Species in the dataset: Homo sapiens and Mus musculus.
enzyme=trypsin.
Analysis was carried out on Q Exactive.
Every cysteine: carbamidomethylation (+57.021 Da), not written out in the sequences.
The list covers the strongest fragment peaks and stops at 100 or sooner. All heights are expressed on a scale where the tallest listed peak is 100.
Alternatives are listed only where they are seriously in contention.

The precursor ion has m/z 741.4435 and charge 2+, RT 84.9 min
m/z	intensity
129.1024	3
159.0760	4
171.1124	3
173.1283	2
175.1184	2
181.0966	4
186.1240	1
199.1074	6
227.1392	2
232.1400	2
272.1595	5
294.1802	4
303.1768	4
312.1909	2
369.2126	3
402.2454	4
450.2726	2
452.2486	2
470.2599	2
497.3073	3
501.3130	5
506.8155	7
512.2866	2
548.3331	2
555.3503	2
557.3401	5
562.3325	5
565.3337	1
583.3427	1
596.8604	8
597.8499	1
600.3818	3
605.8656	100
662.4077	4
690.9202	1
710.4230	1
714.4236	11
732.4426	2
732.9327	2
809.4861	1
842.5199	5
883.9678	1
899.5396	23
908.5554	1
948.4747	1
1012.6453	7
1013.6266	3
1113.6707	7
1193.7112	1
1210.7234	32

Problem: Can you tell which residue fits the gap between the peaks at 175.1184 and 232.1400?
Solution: It works out to 57.0216, which fits glycine (G) (residue mass 57.0215).

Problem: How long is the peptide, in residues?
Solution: A total of 15 residues.

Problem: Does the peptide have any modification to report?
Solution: No, there is none to report.

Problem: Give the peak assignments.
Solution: 175.1184 [y1+ +R] | 232.1400 [y2+ +G] | 303.1768 [y3+ +A] | 402.2454 [y4+ +V] | 501.3130 [y5+ +V] | 600.3818 [y6+ +V] | 714.4236 [y7+ +N] | 842.5199 [y8+ +K] | 899.5396 [y9+ +G] | 450.2726 [y9++] | 506.8155 [y10++ +L] | 1113.6707 [y11+ +T] | 557.3401 [y11++] | 1210.7234 [y12+ +P] | 605.8656 [y12++] | 662.4077 [y13++ +I] | 690.9202 [y14++ +G] | 159.0760 [b2+ +TG] | 272.1595 [b3+ +I] | 369.2126 [b4+ +P] | 470.2599 [b5+ +T] | 583.3427 [b6+ +L] | 548.3331 [y11-H2O++] | 596.8604 [y12-H2O++] | 452.2486 [b5-H2O+] | 565.3337 [b6-H2O+] | 555.3503 [a6+] | 732.4426 [precursor-H2O++] | 732.9327 [precursor-NH3++] | 171.1124 [int GI] | 181.0966 [int PT-H2O] | 186.1240 [int GK] | 199.1074 [int PT] | 294.1802 [int IPT-H2O] | 312.1909 [int IPT] | 497.3073 [int PTLGK]

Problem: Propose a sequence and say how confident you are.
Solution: TGIPTLGKNVVVAGR (99%)

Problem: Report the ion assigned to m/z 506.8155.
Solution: m/z 506.8155 is due to y10++, that is, the last 10 residues (LGKNVVVAGR), charge 2+.